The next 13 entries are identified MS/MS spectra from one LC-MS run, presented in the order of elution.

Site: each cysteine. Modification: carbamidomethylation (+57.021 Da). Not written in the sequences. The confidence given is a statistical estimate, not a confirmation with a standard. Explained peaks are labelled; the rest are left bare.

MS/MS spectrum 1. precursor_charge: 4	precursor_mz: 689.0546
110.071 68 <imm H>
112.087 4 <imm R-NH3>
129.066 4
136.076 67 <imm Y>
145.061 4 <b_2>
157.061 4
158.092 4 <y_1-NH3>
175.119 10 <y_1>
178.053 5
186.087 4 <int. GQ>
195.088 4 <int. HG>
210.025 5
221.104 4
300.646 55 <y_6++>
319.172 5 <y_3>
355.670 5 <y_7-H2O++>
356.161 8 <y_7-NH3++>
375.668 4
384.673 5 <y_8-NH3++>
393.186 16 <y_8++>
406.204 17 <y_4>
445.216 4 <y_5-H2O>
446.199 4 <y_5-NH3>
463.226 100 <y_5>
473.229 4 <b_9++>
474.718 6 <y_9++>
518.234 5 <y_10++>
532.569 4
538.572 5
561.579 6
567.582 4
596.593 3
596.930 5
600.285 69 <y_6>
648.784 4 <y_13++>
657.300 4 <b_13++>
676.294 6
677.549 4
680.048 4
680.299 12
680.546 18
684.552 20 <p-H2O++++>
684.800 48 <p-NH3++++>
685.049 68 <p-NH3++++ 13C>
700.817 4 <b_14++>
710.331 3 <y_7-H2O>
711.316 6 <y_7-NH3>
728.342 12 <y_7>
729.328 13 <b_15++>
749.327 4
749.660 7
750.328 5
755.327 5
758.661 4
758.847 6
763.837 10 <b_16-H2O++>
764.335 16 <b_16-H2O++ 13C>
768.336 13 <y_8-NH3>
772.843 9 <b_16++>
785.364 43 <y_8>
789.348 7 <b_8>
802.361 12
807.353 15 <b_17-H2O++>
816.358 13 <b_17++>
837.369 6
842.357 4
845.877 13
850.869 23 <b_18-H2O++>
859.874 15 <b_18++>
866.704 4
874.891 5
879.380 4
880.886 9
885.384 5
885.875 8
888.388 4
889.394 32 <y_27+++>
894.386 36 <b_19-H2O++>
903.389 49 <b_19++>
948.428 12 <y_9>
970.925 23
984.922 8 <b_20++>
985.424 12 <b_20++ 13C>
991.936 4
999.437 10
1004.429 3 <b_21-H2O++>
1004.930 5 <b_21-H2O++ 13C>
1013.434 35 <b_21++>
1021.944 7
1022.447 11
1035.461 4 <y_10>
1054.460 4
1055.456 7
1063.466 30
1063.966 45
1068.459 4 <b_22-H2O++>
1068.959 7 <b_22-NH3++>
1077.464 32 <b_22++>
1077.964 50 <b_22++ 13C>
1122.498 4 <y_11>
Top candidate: SGQSSRGERHGSSSGSSSSYGQHGSGSR
P(correct): 99%
Other possibilities: -
Calculated mass: 2752.1894 Da
Error: -0.0 ppm
Share of listed intensity explained: 76%
Cleavages seen: 18 of 27
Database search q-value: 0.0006
Protein match: Hornerin (HRNR, Q86YZ3)
Observed mass: 2752.189 Da

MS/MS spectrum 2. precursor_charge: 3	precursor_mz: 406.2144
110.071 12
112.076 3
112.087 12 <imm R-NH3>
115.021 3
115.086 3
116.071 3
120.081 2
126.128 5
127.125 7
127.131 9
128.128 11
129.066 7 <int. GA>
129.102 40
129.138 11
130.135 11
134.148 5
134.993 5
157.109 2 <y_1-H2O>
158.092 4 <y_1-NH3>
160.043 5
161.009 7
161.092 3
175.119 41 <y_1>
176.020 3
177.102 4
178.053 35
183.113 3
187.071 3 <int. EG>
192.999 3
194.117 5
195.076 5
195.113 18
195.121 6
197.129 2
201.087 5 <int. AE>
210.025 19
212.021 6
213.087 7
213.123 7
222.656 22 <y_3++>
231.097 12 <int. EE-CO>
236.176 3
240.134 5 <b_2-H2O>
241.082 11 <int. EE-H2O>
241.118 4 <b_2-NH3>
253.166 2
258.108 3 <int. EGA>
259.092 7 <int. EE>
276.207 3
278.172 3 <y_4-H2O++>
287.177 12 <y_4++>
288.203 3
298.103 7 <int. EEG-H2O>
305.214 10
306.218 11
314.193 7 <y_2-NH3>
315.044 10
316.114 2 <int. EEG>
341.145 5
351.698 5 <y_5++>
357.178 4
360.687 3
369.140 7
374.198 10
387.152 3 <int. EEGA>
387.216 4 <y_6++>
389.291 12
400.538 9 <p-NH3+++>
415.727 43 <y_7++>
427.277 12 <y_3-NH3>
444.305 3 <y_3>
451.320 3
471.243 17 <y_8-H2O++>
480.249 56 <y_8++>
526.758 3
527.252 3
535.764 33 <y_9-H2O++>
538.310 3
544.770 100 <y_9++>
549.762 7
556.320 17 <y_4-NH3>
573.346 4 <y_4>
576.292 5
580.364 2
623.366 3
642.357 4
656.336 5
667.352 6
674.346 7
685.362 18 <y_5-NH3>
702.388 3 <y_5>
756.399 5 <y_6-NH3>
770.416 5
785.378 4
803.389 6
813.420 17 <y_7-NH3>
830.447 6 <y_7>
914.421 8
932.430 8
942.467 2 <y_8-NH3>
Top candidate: KEEGAEELRR
P(correct): 99%
Other possibilities: -
Calculated mass: 1215.6208 Da
Error: +0.5 ppm
Share of listed intensity explained: 55%
Cleavages seen: 8 of 9
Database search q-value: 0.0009
Protein match: Cis-retinol/3alpha hydroxysterol short-chain dehydrogenase-like protein (Rdh16f2, Q8K3M1)
Protein positions: 62-71
Observed mass: 1215.621 Da

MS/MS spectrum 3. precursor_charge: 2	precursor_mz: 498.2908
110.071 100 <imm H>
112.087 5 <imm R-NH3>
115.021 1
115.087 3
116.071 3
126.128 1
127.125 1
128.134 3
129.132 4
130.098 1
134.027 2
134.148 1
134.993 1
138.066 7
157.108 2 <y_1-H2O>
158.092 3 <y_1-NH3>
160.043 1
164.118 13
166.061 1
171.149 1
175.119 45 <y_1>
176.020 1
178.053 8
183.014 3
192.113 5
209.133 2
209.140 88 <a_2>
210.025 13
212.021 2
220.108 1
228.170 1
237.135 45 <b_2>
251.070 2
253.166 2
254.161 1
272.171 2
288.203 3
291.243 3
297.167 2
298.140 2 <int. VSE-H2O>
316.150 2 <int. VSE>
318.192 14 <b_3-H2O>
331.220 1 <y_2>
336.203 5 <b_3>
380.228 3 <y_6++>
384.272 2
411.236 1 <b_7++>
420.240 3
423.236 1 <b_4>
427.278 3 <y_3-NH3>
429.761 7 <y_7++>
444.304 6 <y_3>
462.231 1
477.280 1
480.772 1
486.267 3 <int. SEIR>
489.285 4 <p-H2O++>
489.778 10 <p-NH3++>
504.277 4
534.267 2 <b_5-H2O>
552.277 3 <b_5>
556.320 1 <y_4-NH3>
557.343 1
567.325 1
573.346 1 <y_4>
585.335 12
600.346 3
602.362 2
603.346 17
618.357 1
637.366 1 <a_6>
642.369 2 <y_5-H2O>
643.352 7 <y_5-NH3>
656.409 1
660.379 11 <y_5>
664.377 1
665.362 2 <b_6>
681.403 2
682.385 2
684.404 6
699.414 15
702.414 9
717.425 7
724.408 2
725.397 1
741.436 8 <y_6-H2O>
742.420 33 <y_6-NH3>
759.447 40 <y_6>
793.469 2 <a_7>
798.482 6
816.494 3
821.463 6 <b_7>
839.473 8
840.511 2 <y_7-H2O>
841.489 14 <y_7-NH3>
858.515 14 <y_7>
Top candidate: HVVSEIRR
P(correct): 99%
Other possibilities: -
Calculated mass: 994.5672 Da
Error: -0.2 ppm
Share of listed intensity explained: 70%
Cleavages seen: 7 of 7
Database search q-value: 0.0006
Protein match: Galactokinase (Galk1, Q9R0N0)
Protein positions: 280-287
Observed mass: 994.567 Da

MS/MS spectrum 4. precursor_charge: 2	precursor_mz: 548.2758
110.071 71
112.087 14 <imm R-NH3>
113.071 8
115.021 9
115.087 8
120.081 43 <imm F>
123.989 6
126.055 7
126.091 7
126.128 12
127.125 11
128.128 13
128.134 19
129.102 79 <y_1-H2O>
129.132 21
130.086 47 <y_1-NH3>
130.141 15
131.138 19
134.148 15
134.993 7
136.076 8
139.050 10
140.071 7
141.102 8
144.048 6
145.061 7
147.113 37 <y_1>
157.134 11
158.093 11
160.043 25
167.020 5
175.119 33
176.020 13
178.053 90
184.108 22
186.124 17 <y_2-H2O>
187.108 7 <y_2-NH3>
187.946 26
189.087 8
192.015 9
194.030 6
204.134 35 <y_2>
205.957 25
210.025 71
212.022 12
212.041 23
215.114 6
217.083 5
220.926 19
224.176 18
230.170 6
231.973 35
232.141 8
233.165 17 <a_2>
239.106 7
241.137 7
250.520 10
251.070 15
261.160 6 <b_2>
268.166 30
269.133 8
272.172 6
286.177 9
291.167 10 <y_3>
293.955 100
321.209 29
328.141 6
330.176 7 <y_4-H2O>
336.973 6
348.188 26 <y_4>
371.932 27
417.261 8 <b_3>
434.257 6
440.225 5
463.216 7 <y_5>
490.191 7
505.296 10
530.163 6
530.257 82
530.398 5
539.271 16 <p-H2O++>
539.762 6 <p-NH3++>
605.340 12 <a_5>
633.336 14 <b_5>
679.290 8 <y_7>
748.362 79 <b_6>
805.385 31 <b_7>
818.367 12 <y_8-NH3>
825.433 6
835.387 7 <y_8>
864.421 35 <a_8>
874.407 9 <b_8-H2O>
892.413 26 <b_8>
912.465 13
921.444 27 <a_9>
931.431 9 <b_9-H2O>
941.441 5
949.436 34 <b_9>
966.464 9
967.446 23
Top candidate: FLRSEDGSGK
P(correct): 99%
Other possibilities: -
Calculated mass: 1094.5356 Da
Error: +1.3 ppm
Share of listed intensity explained: 36%
Cleavages seen: 7 of 9
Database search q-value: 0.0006
Protein match: Hexokinase-2 (Hk2, O08528)
Protein positions: 442-451
Observed mass: 1094.537 Da

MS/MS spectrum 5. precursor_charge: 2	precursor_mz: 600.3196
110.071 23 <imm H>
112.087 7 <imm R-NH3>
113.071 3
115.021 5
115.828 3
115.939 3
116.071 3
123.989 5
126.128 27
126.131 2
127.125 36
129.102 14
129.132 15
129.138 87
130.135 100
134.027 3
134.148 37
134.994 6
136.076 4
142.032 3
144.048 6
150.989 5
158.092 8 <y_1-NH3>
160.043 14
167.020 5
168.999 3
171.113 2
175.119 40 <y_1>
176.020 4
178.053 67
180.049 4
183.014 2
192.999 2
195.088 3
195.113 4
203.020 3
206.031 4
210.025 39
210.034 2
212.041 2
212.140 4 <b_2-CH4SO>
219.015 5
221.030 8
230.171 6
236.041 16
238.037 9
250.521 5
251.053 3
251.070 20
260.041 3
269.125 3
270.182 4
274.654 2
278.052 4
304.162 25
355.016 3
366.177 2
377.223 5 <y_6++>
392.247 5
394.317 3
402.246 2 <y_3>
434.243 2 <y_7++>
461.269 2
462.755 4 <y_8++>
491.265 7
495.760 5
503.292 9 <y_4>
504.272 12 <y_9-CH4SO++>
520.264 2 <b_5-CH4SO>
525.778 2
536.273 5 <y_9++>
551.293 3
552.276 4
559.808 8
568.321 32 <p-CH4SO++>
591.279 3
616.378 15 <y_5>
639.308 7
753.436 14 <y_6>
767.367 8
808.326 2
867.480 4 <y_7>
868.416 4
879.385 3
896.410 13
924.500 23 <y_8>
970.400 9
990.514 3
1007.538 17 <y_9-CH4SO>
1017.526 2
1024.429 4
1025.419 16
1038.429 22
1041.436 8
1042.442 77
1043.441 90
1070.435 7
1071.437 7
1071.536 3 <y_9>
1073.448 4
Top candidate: KM(+15.99)GNHLTNLR
P(correct): 90%
Other possibilities: -
Calculated mass: 1198.6241 Da
Error: +0.5 ppm
Share of listed intensity explained: 19%
Cleavages seen: 8 of 9
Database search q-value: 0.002
Observed mass: 1198.625 Da

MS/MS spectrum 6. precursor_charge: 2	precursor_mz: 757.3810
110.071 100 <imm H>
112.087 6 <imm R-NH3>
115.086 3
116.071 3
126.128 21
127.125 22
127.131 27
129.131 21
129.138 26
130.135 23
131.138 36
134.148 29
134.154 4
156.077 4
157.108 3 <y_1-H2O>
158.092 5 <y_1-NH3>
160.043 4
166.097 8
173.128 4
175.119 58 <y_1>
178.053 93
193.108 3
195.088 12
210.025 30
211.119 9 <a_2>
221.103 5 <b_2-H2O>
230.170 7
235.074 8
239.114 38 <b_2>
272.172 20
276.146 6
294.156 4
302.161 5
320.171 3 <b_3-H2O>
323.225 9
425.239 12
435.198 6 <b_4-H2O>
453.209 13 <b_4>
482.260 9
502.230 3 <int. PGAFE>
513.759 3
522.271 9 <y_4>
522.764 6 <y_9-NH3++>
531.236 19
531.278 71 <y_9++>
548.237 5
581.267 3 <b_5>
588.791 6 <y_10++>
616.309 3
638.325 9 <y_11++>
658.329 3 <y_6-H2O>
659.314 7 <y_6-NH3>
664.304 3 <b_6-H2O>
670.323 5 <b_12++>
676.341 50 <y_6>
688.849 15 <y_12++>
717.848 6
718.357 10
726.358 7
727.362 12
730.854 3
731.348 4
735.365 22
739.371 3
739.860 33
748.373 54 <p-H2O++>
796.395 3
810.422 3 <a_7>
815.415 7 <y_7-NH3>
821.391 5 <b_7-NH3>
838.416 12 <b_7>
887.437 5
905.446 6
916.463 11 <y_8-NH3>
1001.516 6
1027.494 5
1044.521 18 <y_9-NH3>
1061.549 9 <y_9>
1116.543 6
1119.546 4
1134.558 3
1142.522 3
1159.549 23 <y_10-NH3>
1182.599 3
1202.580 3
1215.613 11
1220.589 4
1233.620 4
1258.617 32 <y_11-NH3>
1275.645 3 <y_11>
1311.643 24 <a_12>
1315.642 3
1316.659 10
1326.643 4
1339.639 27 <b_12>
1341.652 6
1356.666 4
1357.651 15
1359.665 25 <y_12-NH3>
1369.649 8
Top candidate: HTVDQTRPGAFER
P(correct): 99%
Other possibilities: -
Calculated mass: 1512.7433 Da
Error: +2.7 ppm
Share of listed intensity explained: 50%
Cleavages seen: 8 of 12
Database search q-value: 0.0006
Protein match: Prolow-density lipoprotein receptor-related protein 1 (Lrp1, Q91ZX7)
Protein positions: 2311-2323
Observed mass: 1512.747 Da

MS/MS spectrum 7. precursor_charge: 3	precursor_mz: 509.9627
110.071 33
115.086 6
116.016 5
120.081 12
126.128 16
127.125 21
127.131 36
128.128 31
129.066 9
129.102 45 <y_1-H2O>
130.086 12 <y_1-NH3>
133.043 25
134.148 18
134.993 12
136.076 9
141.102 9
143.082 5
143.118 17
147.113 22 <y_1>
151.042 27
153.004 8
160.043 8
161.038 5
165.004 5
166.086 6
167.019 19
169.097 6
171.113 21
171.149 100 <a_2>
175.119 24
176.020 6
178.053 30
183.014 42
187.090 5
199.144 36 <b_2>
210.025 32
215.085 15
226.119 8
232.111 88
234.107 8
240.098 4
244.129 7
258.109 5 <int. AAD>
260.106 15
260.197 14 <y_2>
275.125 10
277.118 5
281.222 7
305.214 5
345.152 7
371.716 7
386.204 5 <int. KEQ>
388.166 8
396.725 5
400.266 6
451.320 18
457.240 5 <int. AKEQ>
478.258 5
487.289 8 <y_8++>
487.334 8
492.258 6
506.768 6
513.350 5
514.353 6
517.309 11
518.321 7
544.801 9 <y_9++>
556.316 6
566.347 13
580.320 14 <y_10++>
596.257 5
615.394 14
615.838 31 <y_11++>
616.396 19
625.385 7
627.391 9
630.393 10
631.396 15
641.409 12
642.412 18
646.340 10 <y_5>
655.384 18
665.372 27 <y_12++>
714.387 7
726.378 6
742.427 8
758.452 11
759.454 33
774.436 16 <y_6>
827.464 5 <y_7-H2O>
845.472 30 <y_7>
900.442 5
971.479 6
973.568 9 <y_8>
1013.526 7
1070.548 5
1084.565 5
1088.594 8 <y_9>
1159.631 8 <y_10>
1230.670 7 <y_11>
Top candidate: VVVAADKAKEQELK
P(correct): 99%
Other possibilities: -
Calculated mass: 1526.8668 Da
Error: -0.4 ppm
Share of listed intensity explained: 29%
Cleavages seen: 10 of 13
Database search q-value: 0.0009
Protein match: Titin (Ttn, A2ASS6)
Protein positions: 478-491
Observed mass: 1526.866 Da

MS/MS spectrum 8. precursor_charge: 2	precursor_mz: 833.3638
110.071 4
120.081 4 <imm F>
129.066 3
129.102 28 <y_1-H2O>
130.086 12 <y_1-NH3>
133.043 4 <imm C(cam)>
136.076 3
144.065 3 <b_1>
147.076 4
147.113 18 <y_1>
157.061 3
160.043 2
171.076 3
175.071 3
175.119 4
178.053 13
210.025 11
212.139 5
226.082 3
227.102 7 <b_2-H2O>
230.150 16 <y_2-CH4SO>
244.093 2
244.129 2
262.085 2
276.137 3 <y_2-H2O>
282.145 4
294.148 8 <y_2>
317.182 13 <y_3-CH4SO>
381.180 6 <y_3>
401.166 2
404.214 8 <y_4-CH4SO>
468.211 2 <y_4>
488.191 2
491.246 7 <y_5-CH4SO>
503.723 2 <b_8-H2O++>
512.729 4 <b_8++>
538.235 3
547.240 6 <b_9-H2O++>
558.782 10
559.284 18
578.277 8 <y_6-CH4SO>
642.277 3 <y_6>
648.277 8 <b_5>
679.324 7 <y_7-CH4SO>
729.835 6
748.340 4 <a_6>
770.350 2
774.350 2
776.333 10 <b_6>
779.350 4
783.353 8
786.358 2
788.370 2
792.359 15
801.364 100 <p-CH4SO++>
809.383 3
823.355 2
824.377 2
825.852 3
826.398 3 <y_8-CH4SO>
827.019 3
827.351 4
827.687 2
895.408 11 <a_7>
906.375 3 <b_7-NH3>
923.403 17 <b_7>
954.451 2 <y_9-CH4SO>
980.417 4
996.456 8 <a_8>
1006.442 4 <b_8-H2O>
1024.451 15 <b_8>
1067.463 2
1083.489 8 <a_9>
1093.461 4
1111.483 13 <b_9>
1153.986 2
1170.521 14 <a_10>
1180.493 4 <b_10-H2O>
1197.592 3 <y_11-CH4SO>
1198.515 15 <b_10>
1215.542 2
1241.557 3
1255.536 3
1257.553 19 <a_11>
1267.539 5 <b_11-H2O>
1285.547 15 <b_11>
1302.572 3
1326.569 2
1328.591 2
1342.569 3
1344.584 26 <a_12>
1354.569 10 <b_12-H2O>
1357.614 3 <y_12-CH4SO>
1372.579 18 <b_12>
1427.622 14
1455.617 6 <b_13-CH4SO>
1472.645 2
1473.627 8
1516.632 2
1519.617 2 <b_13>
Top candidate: (+42.01)-TTCSRQFTSSSSM(+15.99)K
P(correct): 99%
Other possibilities: -
Calculated mass: 1664.7134 Da
Error: -0.2 ppm
Share of listed intensity explained: 70%
Cleavages seen: 10 of 13
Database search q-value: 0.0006
Observed mass: 1664.713 Da

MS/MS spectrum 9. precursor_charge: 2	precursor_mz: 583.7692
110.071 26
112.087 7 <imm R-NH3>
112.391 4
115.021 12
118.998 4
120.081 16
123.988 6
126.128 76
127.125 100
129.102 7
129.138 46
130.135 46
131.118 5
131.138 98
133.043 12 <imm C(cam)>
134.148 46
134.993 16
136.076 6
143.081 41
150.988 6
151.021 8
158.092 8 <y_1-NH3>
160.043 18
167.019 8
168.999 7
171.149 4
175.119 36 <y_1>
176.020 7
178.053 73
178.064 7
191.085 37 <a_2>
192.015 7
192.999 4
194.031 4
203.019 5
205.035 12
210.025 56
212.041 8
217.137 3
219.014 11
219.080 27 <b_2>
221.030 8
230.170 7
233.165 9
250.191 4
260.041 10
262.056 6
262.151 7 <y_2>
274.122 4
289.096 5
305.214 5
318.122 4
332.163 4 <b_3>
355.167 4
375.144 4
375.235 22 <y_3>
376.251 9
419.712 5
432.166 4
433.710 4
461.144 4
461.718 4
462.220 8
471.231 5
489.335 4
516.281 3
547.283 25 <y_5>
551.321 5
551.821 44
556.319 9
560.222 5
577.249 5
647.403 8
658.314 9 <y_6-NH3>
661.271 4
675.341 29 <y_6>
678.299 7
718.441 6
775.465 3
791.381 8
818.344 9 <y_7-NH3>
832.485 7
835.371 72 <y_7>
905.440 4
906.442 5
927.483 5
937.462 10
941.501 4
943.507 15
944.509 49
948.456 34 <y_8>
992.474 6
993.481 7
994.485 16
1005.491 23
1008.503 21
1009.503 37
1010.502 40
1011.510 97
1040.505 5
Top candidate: SMICQGDISR
P(correct): 99%
Other possibilities: -
Calculated mass: 1165.5220 Da
Error: +1.6 ppm
Share of listed intensity explained: 20%
Cleavages seen: 7 of 9
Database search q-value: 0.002
Protein match: Telomerase-binding protein EST1A (Smg6, P61406)
Protein positions: 727-736
Observed mass: 1165.524 Da

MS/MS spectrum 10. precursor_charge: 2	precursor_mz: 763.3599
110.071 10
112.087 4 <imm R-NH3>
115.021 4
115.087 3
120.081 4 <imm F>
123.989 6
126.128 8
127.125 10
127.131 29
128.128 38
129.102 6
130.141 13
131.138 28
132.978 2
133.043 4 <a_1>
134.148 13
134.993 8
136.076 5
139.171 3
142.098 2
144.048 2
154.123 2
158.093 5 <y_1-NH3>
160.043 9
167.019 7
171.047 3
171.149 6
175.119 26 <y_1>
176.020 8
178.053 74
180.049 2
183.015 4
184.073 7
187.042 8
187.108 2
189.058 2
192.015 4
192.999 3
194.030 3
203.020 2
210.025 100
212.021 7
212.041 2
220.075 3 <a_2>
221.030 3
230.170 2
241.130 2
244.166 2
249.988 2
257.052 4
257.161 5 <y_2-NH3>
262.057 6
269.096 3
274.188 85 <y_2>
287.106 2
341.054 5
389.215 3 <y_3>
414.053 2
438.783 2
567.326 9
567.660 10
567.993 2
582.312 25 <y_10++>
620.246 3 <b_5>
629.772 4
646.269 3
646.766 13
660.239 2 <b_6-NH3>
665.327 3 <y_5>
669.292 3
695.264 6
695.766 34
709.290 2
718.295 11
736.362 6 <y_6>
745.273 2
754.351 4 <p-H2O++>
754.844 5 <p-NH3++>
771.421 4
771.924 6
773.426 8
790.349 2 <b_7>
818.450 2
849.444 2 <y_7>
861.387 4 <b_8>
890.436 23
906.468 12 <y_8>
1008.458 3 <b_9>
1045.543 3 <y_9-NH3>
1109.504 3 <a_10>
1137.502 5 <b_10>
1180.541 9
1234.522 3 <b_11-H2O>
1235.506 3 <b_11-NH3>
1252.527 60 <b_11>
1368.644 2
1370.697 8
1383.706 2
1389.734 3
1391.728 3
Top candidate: CSDTRGIAFEDVR
P(correct): 99%
Other possibilities: -
Calculated mass: 1524.6991 Da
Error: +4.0 ppm
Share of listed intensity explained: 31%
Cleavages seen: 9 of 12
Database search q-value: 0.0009
Protein match: Medium-chain specific acyl-CoA dehydrogenase, mitochondrial (Acadm, P45952)
Protein positions: 244-256
Observed mass: 1524.705 Da

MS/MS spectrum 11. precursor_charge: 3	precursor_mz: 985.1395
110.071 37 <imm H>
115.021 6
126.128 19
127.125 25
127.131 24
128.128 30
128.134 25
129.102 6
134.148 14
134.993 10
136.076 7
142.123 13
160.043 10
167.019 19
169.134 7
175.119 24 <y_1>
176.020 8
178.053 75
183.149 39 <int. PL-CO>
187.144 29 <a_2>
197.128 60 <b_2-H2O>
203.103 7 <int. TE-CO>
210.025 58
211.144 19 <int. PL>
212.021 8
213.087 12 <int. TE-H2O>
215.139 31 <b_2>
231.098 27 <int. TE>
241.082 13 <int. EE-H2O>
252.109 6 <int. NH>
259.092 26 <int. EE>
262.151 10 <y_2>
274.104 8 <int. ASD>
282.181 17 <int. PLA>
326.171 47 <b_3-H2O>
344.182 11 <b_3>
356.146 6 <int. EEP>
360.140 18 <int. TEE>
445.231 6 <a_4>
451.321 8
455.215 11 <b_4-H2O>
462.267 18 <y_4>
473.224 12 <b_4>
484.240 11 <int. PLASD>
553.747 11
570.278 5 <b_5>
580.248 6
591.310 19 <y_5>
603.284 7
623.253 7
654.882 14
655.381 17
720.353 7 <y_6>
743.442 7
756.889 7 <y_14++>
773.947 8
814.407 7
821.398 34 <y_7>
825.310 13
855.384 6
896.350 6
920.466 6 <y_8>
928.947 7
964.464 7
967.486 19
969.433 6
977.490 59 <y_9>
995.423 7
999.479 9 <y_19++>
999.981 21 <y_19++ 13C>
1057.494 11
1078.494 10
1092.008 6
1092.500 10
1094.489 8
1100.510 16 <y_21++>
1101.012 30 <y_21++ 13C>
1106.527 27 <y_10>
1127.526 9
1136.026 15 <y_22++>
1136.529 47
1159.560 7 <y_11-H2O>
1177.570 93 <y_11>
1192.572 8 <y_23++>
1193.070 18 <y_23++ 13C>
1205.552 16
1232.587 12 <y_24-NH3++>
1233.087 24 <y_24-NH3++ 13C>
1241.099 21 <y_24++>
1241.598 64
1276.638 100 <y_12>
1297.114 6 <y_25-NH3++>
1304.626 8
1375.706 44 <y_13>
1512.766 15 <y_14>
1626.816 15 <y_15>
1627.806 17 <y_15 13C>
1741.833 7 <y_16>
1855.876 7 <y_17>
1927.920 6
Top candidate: LTEEPLASDAANDNHVVAEGVTEESLSR
P(correct): 99%
Other possibilities: -
Calculated mass: 2952.3949 Da
Error: +0.6 ppm
Share of listed intensity explained: 62%
Cleavages seen: 23 of 27
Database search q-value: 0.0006
Protein match: Tetratricopeptide repeat protein 39C (Ttc39c, Q8VE09)
Protein positions: 184-211
Observed mass: 2952.397 Da

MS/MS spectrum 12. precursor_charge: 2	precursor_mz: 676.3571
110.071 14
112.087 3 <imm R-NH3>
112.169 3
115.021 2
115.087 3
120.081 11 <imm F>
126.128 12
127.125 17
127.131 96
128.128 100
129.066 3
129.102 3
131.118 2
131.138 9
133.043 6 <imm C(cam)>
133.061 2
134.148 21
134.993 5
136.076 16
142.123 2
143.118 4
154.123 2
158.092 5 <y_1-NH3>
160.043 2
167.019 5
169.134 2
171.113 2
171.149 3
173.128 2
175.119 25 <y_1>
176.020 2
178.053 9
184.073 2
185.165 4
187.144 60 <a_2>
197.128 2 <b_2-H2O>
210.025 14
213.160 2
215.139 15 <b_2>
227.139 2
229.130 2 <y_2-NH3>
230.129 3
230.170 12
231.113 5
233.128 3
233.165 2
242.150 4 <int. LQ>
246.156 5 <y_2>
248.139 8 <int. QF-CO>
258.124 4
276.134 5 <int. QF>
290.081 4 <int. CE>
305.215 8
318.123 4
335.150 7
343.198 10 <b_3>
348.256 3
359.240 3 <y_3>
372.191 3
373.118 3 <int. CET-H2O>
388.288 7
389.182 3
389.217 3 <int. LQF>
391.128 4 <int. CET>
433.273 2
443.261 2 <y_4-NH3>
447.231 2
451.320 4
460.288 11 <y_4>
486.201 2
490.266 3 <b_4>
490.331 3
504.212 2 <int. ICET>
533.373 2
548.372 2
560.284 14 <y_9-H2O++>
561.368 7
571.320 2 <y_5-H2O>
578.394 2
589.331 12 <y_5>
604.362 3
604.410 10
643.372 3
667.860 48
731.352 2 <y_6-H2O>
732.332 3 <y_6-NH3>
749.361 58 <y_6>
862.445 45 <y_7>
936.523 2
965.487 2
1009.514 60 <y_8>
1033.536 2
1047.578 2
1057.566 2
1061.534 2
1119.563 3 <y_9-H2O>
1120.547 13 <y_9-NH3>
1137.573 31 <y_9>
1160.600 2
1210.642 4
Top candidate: TLQFICETLAR
P(correct): 99%
Other possibilities: -
Calculated mass: 1350.6966 Da
Error: +2.3 ppm
Share of listed intensity explained: 45%
Cleavages seen: 9 of 10
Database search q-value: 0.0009
Protein match: Protein SERAC1 (Serac1, Q3U213)
Protein positions: 640-650
Observed mass: 1350.700 Da

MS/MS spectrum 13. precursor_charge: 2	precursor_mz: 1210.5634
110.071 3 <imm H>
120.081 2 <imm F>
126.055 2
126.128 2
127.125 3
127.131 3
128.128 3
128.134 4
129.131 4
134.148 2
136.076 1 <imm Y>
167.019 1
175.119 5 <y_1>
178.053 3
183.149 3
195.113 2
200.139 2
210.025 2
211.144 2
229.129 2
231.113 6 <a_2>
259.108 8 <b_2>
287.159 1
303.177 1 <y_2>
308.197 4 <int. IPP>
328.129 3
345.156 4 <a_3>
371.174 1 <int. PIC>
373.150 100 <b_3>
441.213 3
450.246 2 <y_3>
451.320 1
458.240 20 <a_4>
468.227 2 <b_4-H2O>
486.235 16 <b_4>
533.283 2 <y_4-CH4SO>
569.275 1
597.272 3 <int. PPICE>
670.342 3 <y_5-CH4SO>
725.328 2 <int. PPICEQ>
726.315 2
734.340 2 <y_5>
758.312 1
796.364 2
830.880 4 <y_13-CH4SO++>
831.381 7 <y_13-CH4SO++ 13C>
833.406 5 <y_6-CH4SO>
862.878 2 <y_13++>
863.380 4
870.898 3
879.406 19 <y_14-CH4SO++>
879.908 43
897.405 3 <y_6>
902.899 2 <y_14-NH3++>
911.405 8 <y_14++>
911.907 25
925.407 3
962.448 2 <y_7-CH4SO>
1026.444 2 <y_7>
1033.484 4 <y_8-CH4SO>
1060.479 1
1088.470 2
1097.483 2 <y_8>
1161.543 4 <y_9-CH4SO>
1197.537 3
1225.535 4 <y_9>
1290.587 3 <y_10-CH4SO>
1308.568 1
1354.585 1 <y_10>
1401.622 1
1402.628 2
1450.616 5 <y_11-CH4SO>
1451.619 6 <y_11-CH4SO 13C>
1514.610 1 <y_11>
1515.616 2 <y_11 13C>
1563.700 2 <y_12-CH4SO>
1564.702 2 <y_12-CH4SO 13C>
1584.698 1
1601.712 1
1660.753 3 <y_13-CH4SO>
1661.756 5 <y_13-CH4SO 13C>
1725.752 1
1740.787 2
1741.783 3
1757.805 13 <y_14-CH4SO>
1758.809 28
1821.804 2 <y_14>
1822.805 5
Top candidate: (-17.03)-QFNLIPPICEQAEYHM(+15.99)FQR
P(correct): 99%
Other possibilities: -
Calculated mass: 2419.1089 Da
Error: +1.4 ppm
Share of listed intensity explained: 62%
Cleavages seen: 15 of 18
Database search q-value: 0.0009
Protein match: Voltage-gated potassium channel subunit beta-2 (Kcnab2, P62482)
Protein positions: 204-222
Observed mass: 2419.112 Da

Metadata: Species listed for the study: Acyrthosiphon pisum and Mus musculus. Sample conditions: material: tissue membrane protein fraction (pooled TMT mix of six tissues); tmt channels: kidney, heart, brain, liver, brown adipose tissue, white adipose tissue (2 replicates each), tissue mixture; extract: SDC-ACE enriched de-palmitoylated peptides; method: TMTpro labelling, high pH RP fractionation, Orbitrap Exploris 480, HCD; fraction: high pH fraction 01. Protease used: trypsin. Method used for fragmentation: HCD.